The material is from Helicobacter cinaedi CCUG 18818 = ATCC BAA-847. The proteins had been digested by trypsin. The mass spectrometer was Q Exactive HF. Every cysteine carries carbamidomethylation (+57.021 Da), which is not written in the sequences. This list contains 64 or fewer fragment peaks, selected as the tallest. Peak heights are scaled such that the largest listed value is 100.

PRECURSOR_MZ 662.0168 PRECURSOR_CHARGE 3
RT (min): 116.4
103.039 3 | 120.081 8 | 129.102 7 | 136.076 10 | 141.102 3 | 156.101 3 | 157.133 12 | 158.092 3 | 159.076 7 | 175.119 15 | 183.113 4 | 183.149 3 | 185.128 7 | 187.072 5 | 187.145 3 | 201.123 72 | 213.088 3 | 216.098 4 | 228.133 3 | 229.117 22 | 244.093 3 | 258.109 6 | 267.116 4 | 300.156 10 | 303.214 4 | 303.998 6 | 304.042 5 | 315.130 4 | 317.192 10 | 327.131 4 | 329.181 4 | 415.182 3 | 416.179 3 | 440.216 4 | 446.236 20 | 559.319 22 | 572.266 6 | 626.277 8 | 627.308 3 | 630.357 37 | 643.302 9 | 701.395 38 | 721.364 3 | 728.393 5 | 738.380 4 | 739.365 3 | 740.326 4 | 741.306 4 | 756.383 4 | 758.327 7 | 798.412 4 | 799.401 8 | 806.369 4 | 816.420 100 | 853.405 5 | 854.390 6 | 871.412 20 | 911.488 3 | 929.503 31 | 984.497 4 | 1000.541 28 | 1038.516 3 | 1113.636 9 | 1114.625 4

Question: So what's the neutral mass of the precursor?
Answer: 1983.029 Da, where the mass equals 3 times (m/z − 1.00728).

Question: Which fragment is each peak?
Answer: 175.12 (y1 +R) | 317.19 (y3 +AA) | 446.24 (y4 +E) | 559.32 (y5 +I) | 630.36 (y6 +A) | 701.40 (y7 +A) | 816.42 (y8 +N(+0.98)) | 929.50 (y9 +L) | 1000.54 (y10 +A) | 1113.64 (y11 +L) | 229.12 (b2 +DI) | 300.16 (b3 +A) | 415.18 (b4 +D) | 758.33 (b7 +QTN) | 871.41 (b8 +L) | 984.50 (b9 +L) | 158.09 (y1-NH3) | 798.41 (y8-H2O) | 799.40 (y8-NH3) | 911.49 (y9-H2O) | 626.28 (b6-H2O) | 740.33 (b7-H2O) | 741.31 (b7-NH3) | 853.41 (b8-H2O) | 854.39 (b8-NH3) | 1038.52 (b10-NH3) | 201.12 (a2) | 157.13 (internal-IA-CO) | 159.08 (internal-AD-CO) | 185.13 (internal-IA) | 187.07 (internal-AD) | 216.10 (internal-TN) | 228.13 (internal-NL) | 244.09 (internal-DQ) | 258.11 (internal-N(+0.98)AA) | 315.13 (internal-ADQ) | 329.18 (internal-TNL) | 416.18 (internal-ADQT)

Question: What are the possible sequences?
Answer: {"DIADQTNLLALN(+0.98)AAIEAAR": "very high, 99%"}